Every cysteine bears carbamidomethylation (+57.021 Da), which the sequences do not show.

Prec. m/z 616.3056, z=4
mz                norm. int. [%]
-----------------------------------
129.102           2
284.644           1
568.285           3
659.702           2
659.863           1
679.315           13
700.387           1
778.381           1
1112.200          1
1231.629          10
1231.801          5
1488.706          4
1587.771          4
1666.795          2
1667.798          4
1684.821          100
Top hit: AHLDNQVPVESPRAISRTNEND, low, 60%
Measured neutral mass: 2461.193 Da
Ion assignments: b6 = 679.315, b7 = 778.381, y13 = 1488.706, y14 = 1587.771, y15-NH3 = 1667.798, y15 = 1684.821

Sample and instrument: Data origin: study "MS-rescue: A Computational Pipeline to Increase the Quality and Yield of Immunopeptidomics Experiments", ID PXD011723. The sample under study is from Homo sapiens. Protease digestion: not performed. The experiment used Orbitrap Fusion Lumos as its mass spectrometer.